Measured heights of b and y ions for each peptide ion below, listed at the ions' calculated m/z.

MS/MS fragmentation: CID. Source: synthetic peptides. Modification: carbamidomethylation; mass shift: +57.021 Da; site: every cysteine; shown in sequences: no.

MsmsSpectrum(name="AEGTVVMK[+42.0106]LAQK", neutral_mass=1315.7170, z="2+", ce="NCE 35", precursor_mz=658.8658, masses=np.array([201.087,258.108,275.171,346.208,359.156,380.723,429.723,430.257,458.225,459.293,479.791,486.265,521.784,530.315,557.293,558.826,585.813,623.347,629.398,688.333,760.439,858.439,859.507,958.575,971.523,1042.560,1059.623,1116.645,1170.619]), heights=np.array([3,14,8,28,11,2,2,7,18,33,2,2,6,7,23,8,14,6,37,12,66,11,100,30,26,25,7,15,33]), annotation=["b2","b3","y2","y3","b4","y6++","b8++","y7++","b5","y4","y8++","b9++","b10++","y9++","b6","y10++","b11++","y11++","y5","b7","y6","b8","y7","y8","b9","b10","y9","y10","b11"])

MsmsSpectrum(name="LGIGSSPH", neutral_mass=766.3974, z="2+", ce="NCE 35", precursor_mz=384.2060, masses=np.array([156.077,171.113,253.130,284.197,299.153,327.664,340.162,341.218,427.194,428.250,484.215,515.282,597.299,654.321]), heights=np.array([3,16,3,26,59,6,9,10,19,6,100,1,32,24]), annotation=["y1","b2","y2","b3","y6++","y7++","y3","b4","y4","b5","y5","b6","y6","y7"])

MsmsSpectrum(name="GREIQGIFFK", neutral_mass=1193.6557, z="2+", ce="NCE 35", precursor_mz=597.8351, masses=np.array([214.130,294.181,343.172,377.714,441.250,451.248,456.257,524.782,554.334,569.324,584.315,611.355,641.337,739.414,754.421,852.498,901.489,981.540,1048.557]), heights=np.array([3,28,4,2,42,4,4,3,3,3,15,12,8,6,72,6,100,10,57]), annotation=["b2","y2","b3","b7++","y3","b8++","b4","b9++","y4","y9++","b5","y5","b6","y6","b7","y7","b8","y8","b9"])

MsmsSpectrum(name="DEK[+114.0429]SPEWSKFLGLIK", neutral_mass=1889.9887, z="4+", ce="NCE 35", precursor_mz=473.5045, masses=np.array([215.655,244.111,245.077,260.197,273.521,287.627,336.153,345.731,364.559,373.281,400.675,401.188,407.573,409.779,430.302,439.924,450.210,453.295,487.215,487.905,493.714,543.386,546.334,549.647,574.247,592.661,601.278,610.856,659.382,674.812,690.455,702.898,800.342,816.407]), heights=np.array([2,4,15,1,2,9,2,3,10,2,10,5,1,3,11,98,2,16,7,3,1,13,70,100,16,2,1,10,73,5,2,16,2,1]), annotation=["y4++","b3++","b2","y2","y7+++","b4++","b5++","y6++","y9+++","y3","b6++","b9+++","y10+++","y7++","y4","y11+++","b10+++","y8++","b3","b11+++","b7++","y5","y9++","y13+++","b4","y14+++","b9++","y10++","y11++","b10++","y6","y12++","b6","b13++"])

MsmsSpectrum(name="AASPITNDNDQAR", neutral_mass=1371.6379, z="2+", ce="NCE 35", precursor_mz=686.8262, masses=np.array([246.156,374.215,440.250,489.242,523.747,541.298,572.273,603.284,615.789,651.308,655.341,718.311,770.368,832.354,933.402,999.438,1046.486,1127.496,1143.539,1198.533]), heights=np.array([1,3,5,2,2,3,100,4,54,4,8,4,1,10,19,2,2,1,6,1]), annotation=["y2","y3","b5","y4","y9++","b6","y10++","y5","y11++","y12++","b7","y6","b8","y7","y8","b10","y9","b11","y10","b12"])

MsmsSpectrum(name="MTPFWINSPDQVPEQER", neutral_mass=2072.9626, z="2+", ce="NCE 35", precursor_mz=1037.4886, masses=np.array([432.220,477.217,658.315,663.296,757.384,776.380,799.384,872.918,885.442,890.423,921.444,971.968,977.455,1000.469,1097.522,1184.554,1189.535,1298.597,1317.593,1411.681,1416.662,1597.760,1642.757,1770.816,1899.858]), heights=np.array([4,1,100,5,10,10,6,5,9,7,92,3,9,3,42,36,4,43,6,22,50,8,1,1,2]), annotation=["y3","b4","y5","b5","y6","b6","y13++","y14++","y7","b7","y15++","y16++","b8","y8","y9","y10","b10","y11","b11","y12","b12","y13","b14","b15","b16"])

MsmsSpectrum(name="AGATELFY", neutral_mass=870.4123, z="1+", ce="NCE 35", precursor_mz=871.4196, masses=np.array([329.150,430.193,442.234,543.277,571.276,672.324,690.346]), heights=np.array([2,7,5,31,5,100,90]), annotation=["y2","b5","y3","b6","y4","y5","b7"])

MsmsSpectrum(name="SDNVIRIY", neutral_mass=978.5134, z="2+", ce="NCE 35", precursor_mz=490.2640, masses=np.array([182.081,203.066,295.165,317.109,343.185,389.235,399.727,416.178,451.266,529.262,564.350,663.419,685.363,777.462,798.447]), heights=np.array([20,6,20,9,3,9,11,47,38,15,100,11,28,15,37]), annotation=["y1","b2","y2","b3","b6++","y6++","b7++","b4","y3","b5","y4","y5","b6","y6","b7"])

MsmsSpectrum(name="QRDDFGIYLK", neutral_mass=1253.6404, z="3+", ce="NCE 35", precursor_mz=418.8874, masses=np.array([130.602,143.087,147.113,212.134,258.114,260.197,268.676,285.167,297.186,331.648,360.159,370.721,400.194,423.260,485.748,498.233,515.221,536.344,554.775,563.798,593.366,662.289,719.311,740.434,832.395]), heights=np.array([4,7,10,4,17,10,14,1,21,37,20,9,13,34,1,20,44,29,4,4,100,16,24,9,3]), annotation=["y2++","b2++","y1","y3++","b4++","y2","y4++","b2","y5++","b5++","b6++","y6++","b3","y3","y8++","b8++","b4","y4","b9++","y9++","y5","b5","b6","y6","b7"])

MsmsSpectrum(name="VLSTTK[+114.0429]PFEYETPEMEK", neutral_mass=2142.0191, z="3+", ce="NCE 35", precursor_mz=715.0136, masses=np.array([213.160,276.155,300.192,317.149,367.673,401.239,407.196,502.287,513.726,536.238,559.298,578.247,633.291,640.830,651.782,700.308,705.351,734.339,744.425,755.875,804.401,821.377,841.478,863.382,868.923,871.901,922.425,934.443,965.941,988.546,998.964,1022.483,1026.445,1117.589,1155.487,1280.652,1399.609]), heights=np.array([5,2,3,2,2,1,2,5,7,2,3,2,40,4,3,37,16,32,16,7,1,15,2,19,2,22,9,2,100,3,1,7,14,4,2,1,4]), annotation=["b2","y2","b3","y5++","y6++","b4","y3","b5","y8++","y4","b9++","y9++","y5","b10++","y10++","y11++","b11++","y6","b6","b12++","b13++","y12++","b7","y7","b14++","y13++","y14++","b15++","y15++","b8","b16++","y16++","y8","b9","y9","b10","y11"])

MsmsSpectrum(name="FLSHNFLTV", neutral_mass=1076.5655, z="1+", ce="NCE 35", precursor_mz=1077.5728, masses=np.array([485.251,599.294,730.388,746.362,817.420,859.446,960.494]), heights=np.array([5,27,13,53,17,100,76]), annotation=["b4","b5","y6","b6","y7","b7","b8"])

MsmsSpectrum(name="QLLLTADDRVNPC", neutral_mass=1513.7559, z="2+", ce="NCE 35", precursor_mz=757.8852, masses=np.array([242.150,276.101,355.234,390.144,438.187,468.318,473.706,489.213,513.783,524.230,563.317,569.366,580.772,620.338,637.314,640.403,645.314,668.865,870.457,875.368,946.405,1026.558,1047.452,1125.626,1160.536,1239.669,1273.620,1336.722]), heights=np.array([5,81,17,16,1,8,3,4,3,2,2,6,2,7,5,11,9,15,4,18,23,6,32,25,16,100,9,1]), annotation=["b2","y2","b3","y3","y7++","b4","y8++","y4","b9++","y9++","b10++","b5","y10++","b11++","y11++","b6","y5","b12++","b8","y7","y8","b9","y9","b10","y10","b11","y11","b12"])

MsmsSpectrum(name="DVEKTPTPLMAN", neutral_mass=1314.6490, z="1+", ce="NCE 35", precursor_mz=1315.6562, masses=np.array([472.240,545.275,573.288,646.323,670.341,743.376,771.388,844.423,868.441,972.518,981.525,1101.561,1112.566,1183.603,1200.629]), heights=np.array([4,33,17,3,4,71,23,45,2,28,13,14,29,100,31]), annotation=["b4","y5","b5","y6","b6","y7","b7","y8","b8","y9","b9","y10","b10","b11","y11"])